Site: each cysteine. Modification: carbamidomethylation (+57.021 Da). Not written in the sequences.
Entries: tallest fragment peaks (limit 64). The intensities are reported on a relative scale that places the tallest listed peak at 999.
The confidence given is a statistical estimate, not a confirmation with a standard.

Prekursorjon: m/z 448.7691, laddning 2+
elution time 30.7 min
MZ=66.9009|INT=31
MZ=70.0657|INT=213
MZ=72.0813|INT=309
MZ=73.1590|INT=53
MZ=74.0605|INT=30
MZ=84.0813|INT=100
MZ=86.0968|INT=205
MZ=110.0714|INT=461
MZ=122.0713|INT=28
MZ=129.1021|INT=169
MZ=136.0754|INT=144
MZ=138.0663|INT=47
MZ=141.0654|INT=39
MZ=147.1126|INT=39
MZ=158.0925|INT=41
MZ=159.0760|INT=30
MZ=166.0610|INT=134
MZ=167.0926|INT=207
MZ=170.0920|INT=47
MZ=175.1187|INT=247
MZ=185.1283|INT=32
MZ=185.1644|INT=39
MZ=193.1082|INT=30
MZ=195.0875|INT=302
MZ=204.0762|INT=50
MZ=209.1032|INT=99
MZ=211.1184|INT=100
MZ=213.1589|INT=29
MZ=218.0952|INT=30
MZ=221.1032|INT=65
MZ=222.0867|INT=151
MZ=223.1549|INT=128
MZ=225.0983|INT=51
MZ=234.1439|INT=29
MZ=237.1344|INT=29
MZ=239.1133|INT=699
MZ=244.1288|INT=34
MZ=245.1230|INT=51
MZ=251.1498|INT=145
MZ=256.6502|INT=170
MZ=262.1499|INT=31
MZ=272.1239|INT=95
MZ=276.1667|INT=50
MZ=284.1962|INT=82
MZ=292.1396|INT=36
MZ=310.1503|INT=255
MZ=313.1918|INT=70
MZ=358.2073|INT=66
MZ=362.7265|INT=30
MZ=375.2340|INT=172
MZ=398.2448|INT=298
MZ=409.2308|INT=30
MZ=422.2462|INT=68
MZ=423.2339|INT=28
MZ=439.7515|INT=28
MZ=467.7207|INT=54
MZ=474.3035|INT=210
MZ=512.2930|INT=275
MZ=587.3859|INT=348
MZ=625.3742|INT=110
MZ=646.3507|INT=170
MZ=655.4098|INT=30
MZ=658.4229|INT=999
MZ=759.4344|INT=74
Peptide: THAIVISR (99%)
Calculated mass: 895.5240 Da
Error: -0.3 ppm
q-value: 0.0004
Source protein: Secernin-1 (Scrn1, Q9CZC8)
Protein's organism: Mus musculus
Observed mass: 895.524 Da
Order not shown by the fragments: none
Labelled peaks:
MZ=66.9009|INT=31 ?
MZ=70.0657|INT=213 ?
MZ=72.0813|INT=309 V immonium
MZ=73.1590|INT=53 ?
MZ=74.0605|INT=30 a1+
MZ=84.0813|INT=100 ?
MZ=86.0968|INT=205 L/I immonium
MZ=110.0714|INT=461 H immonium
MZ=122.0713|INT=28 ?
MZ=129.1021|INT=169 ?
MZ=136.0754|INT=144 ?
MZ=138.0663|INT=47 ?
MZ=141.0654|INT=39 ?
MZ=147.1126|INT=39 ?
MZ=158.0925|INT=41 y1-NH3+
MZ=159.0760|INT=30 ?
MZ=166.0610|INT=134 ?
MZ=167.0926|INT=207 ?
MZ=170.0920|INT=47 ?
MZ=175.1187|INT=247 y1+
MZ=185.1283|INT=32 AI internal
MZ=185.1644|INT=39 IV-CO internal
MZ=193.1082|INT=30 ?
MZ=195.0875|INT=302 ?
MZ=204.0762|INT=50 ?
MZ=209.1032|INT=99 HA internal
MZ=211.1184|INT=100 a2+
MZ=213.1589|INT=29 IV internal
MZ=218.0952|INT=30 ?
MZ=221.1032|INT=65 b2-H2O+
MZ=222.0867|INT=151 ?
MZ=223.1549|INT=128 ?
MZ=225.0983|INT=51 ?
MZ=234.1439|INT=29 ?
MZ=237.1344|INT=29 ?
MZ=239.1133|INT=699 b2+
MZ=244.1288|INT=34 ?
MZ=245.1230|INT=51 y2-NH3+
MZ=251.1498|INT=145 ?
MZ=256.6502|INT=170 ?
MZ=262.1499|INT=31 y2+
MZ=272.1239|INT=95 ?
MZ=276.1667|INT=50 ?
MZ=284.1962|INT=82 AIV internal
MZ=292.1396|INT=36 b3-H2O+
MZ=310.1503|INT=255 b3+
MZ=313.1918|INT=70 ?
MZ=358.2073|INT=66 y3-NH3+
MZ=362.7265|INT=30 ?
MZ=375.2340|INT=172 y3+
MZ=398.2448|INT=298 y7++
MZ=409.2308|INT=30 ?
MZ=422.2462|INT=68 ?
MZ=423.2339|INT=28 b4+
MZ=439.7515|INT=28 ?
MZ=467.7207|INT=54 ?
MZ=474.3035|INT=210 y4+
MZ=512.2930|INT=275 ?
MZ=587.3859|INT=348 y5+
MZ=625.3742|INT=110 ?
MZ=646.3507|INT=170 ?
MZ=655.4098|INT=30 ?
MZ=658.4229|INT=999 y6+
MZ=759.4344|INT=74 ?

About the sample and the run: Species: Mus musculus. Recorded for this sample: material: whole brain; genotype: wild type (Grb2 fl/fl control). Proteins were proteolysed with trypsin. Spectra were recorded on Q Exactive Plus using HCD fragmentation.